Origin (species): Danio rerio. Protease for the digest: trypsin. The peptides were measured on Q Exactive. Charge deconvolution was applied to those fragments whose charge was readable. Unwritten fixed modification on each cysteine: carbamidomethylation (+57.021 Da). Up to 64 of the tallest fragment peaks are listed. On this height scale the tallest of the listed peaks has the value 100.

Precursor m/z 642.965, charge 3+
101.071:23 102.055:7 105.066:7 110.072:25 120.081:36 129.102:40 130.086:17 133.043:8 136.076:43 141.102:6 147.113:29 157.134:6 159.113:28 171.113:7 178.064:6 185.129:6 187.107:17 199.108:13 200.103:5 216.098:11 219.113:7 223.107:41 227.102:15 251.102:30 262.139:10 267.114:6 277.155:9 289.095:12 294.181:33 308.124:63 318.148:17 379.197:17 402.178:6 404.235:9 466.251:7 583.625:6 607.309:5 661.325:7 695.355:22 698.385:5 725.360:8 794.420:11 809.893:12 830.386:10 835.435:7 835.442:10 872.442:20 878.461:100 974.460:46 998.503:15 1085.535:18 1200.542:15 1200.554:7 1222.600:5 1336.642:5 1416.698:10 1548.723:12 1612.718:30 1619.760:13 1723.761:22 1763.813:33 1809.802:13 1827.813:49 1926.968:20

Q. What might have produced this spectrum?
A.
1) VSQM[Oxidation]ENHSGFVCQIFK (0.99)

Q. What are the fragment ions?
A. imm Q 101.07, imm E 102.06, imm H 110.07, imm F 120.08, y1-H2O+ 129.10, y1-NH3+ 130.09, imm C(cam) 133.04, y1+ 147.11, a2+ 159.11, b2+ 187.11, y2-NH3+ 277.16, y2+ 294.18, int(CQI) 402.18, y5+ 695.36, y6+ 794.42, y8+ 998.50, y9+ 1085.54, y10+ 1222.60, y11+ 1336.64, y13-CH4SO+ 1548.72, y13+ 1612.72, y14-NH3+ 1723.76, y15-CH4SO+ 1763.81, y15-H2O+ 1809.80, y15+ 1827.81